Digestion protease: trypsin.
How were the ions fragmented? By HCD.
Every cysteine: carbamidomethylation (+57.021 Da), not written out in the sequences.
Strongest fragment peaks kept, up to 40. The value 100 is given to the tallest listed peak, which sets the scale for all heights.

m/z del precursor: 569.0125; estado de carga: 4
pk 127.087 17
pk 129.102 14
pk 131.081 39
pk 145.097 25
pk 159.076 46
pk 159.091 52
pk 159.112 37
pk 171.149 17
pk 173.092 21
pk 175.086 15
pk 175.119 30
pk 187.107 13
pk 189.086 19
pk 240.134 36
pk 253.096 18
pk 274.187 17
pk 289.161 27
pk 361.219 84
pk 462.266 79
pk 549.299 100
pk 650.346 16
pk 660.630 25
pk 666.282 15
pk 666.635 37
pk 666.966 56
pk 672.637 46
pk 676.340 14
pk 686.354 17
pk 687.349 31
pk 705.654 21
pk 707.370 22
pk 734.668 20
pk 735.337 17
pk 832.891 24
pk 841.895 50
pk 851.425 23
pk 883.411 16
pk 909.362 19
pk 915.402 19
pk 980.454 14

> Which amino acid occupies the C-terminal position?
That is arginine (R).

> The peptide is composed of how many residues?
It has 21 residues.

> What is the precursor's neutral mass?
2272.021 Da, from (m/z − 1.00728) × 4.

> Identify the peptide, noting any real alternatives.
ASVWM[Oxidation]SEDKKDEGSGTSTSVR
Posterior probability: 99%

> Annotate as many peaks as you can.
175.119 y1 +R, 274.187 y2 +V, 361.219 y3 +S, 462.266 y4 +T, 549.299 y5 +S, 650.346 y6 +T, 707.370 y7 +G, 851.425 y9 +GS, 980.454 y10 +E, 676.340 y13²⁺ +KKD, 841.895 y16²⁺ +SED, 915.402 y17²⁺ +M[Oxidation], 672.637 y18³⁺ +W, 705.654 y19³⁺ +V, 734.668 y20³⁺ +S, 159.076 b2 +AS, 832.891 y16-H2O²⁺, 883.411 y17-CH4SO²⁺, 240.134 b3-H2O, 131.081 a2, 159.112 internal-SV-CO, 187.107 internal-SV, 189.086 internal-TS, 159.091 W immonium

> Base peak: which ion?
The ion at m/z 549.299 is y5, corresponding to the last 5 residues (STSVR), charge 1+.

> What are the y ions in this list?
y1, y2, y3, y4, y5, y6, y7, y9, y10, y13, y16, y17, y18, y19 and y20.

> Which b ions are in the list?
b2.

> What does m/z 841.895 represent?
For m/z 841.895, the assignment is y16²⁺: the last 16 residues (SEDKKDEGSGTSTSVR), charge 2+.